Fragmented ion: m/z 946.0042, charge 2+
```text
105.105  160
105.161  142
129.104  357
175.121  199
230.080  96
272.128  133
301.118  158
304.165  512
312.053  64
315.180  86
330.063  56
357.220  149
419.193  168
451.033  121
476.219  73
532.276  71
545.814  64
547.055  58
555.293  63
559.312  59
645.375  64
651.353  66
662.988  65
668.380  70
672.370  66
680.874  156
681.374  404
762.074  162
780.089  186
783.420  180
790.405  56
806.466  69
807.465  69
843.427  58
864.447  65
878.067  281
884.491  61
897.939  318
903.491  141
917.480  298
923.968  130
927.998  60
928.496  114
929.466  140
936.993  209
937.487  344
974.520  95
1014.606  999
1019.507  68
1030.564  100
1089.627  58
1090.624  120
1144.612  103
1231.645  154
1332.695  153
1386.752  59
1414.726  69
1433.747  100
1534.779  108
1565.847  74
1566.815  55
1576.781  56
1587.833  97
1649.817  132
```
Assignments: 175.121 y1 | 304.165 y2 | 357.220 b3 | 419.193 y3 | 532.276 y4 | 559.312 b5 | 645.375 y5 | 843.427 b8-H2O | 917.480 y8 | 936.993 p-H2O^2+ | 937.487 p-NH3^2+ | 974.520 b9 | 1030.564 y9 | 1144.612 y10 | 1231.645 y11 | 1332.695 y12 | 1433.747 y13 | 1534.779 y14 | 1587.833 b15 | 1649.817 y15
Top candidate: KIDTTTSNLGSQLIDER, confident, 99%
Precursor mass error: +12.9 ppm; Intensity explained: 34%; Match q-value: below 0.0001; Protein match: beta-galactosidase (KIJ07_03310, A0ABS7V254); Organism: Leuconostoc gelidum; Neutral mass: 1889.994 Da; Residues whose order the peaks leave open: K1-I2, G10-Q12

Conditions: Sample details: material: bacterial cells; medium: meat simulation medium; time: exponential growth phase. Enzyme used for proteolysis: trypsin. Fragmentation: HCD; instrument: Q Exactive HF-X.